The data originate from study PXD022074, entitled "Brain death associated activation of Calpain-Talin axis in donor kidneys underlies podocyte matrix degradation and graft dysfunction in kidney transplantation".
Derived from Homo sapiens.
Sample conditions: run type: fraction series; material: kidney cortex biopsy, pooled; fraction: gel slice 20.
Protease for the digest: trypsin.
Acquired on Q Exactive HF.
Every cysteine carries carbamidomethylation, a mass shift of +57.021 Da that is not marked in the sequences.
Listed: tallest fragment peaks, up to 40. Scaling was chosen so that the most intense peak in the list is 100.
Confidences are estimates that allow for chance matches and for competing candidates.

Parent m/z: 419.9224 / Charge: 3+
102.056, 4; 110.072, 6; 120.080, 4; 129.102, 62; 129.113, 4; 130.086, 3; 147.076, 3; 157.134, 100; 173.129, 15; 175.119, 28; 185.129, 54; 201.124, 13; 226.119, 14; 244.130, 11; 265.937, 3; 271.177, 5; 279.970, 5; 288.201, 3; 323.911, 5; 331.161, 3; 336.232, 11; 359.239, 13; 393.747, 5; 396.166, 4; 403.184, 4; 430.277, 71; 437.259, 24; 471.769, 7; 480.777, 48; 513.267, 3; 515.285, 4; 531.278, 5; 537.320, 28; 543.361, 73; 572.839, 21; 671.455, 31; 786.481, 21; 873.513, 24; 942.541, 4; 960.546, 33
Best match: LALSSDKIAALR
Match probability: 0.99
Molecular formula: C55H100N16O17 | Monoisotopic mass: 1256.7452 Da | Mass error: +0.1 ppm | Intensity explained: 84% | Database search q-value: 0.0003 | Protein: COMM domain-containing protein 8 (COMMD8, Q9NX08) | Location: 126-137 | Species: Homo sapiens
Fragment matches: a2 at 157.134, y5 at 543.361, y4 at 430.277, b2 at 185.129, y9^2 at 480.777, y9 at 960.546, y6 at 671.455, y10^2 at 537.320, y1 at 175.119, y8 at 873.513, y8^2 at 437.259, y11^2 at 572.839, y7 at 786.481, internal-LS-CO at 173.129, y3 at 359.239, internal-LS at 201.124, internal-DK at 244.130, y6^2 at 336.232, y9-H2O^2 at 471.769, y2-NH3 at 271.177, y7^2 at 393.747, internal-LSSD at 403.184, imm R at 129.113, y9-H2O at 942.541, internal-SDK at 331.161, y2 at 288.201